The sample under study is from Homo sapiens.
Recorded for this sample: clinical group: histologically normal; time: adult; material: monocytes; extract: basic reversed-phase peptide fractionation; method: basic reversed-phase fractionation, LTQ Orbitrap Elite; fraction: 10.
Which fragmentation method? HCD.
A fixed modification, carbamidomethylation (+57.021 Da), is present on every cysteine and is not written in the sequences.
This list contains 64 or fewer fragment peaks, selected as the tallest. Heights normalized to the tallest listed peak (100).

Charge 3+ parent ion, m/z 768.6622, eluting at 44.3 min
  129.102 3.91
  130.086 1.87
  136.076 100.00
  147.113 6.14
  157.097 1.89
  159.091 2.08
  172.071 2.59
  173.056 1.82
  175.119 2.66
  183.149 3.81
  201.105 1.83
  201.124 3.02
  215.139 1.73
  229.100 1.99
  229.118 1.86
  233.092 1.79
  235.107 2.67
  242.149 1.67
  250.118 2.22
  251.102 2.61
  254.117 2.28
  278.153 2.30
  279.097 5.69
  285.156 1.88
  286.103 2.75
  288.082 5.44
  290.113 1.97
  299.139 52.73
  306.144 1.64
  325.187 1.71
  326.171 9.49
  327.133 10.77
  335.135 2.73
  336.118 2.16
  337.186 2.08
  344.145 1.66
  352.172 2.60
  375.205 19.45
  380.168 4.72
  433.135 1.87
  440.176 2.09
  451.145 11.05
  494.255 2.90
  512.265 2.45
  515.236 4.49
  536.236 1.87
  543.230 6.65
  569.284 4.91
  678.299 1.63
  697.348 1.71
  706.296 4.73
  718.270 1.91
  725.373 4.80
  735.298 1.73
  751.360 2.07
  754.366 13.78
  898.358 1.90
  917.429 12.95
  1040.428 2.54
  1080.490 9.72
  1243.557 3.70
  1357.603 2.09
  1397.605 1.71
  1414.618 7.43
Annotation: y1+ = 147.113, y2+ = 278.153, y3+ = 375.205, y4+ = 512.265, y5+ = 569.284, y6+ = 697.348, y7+ = 754.366, y8+ = 917.429, y9+ = 1080.490, y10+ = 1243.557, y11+ = 1357.603, y12+ = 1414.618, b2+ = 327.133, y1-H2O+ = 129.102, y1-NH3+ = 130.086, y4-H2O+ = 494.255, y12-NH3+ = 1397.605, a2+ = 299.139, int GN = 172.071, int DG = 173.056, int PM-CO = 201.105, int DI-CO = 201.124, int PM = 229.100, int DI = 229.118, int YD-CO = 251.102, int YD = 279.097, int IGN = 285.156, int DGD = 288.082, int GNY = 335.135, int YDG = 336.118, int GQGH = 380.168, int YDGD = 451.145, immonium Y = 136.076
Assignment: YYYDGDIGNYYYGQGHPMK [99%]
Elemental formula: C107H138N24O32S; Calculated monoisotopic mass: 2302.9630 Da; Matched intensity: 78%; Bonds covered: 13 of 18; Measured neutral mass: 2302.965 Da